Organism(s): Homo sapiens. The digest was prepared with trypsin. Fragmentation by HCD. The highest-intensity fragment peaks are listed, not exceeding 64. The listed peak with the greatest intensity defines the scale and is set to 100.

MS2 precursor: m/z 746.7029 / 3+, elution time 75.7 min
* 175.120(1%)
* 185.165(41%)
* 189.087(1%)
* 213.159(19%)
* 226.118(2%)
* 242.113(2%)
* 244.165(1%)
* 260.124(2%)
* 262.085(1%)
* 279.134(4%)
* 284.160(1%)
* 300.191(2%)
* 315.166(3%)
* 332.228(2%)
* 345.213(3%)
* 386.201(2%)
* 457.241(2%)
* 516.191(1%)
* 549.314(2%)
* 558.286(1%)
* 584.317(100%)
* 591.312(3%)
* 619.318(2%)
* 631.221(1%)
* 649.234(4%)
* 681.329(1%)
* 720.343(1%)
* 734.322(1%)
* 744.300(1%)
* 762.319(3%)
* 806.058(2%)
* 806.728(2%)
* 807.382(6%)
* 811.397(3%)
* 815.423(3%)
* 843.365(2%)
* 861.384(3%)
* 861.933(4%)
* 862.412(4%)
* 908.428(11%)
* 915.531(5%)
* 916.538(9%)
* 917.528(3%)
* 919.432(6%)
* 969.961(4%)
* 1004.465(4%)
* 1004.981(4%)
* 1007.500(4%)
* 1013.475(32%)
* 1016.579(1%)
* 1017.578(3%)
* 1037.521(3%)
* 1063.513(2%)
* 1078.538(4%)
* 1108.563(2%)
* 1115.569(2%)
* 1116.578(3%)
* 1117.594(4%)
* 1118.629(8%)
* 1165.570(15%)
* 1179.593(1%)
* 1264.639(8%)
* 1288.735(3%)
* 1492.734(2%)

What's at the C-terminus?
The residue is lysine (K).

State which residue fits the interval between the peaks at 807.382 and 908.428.
A residue mass of 101.048, that of threonine (T), matches the observed gap of 101.046.

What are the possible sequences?
LVSTDTEDIVSAVTSEGSDGKK
Confidence in the match: 99%

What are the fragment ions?
- a2, 185.165
- ST internal, 189.087
- b2, 213.159
- b3, 300.191
- y3, 332.228
- y6, 591.312
- y7, 720.343
- y8, 807.382
- y16²⁺, 811.397
- b8-H2O, 843.365
- b8, 861.384
- y9, 908.428
- y18²⁺, 919.432
- y19²⁺, 969.961
- y20-H2O²⁺, 1004.465
- y10, 1007.500
- y20²⁺, 1013.475
- y11, 1078.538
- y12, 1165.570
- y13, 1264.639
- y15, 1492.734

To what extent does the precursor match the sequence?
That is an error of -1.9 ppm, since the calculated m/z is 746.7043.

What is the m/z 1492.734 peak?
m/z 1492.734 is labelled y15, which refers to the last 15 residues (DIVSAVTSEGSDGKK), charge 1+.

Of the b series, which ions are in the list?
b2, b3 and b8.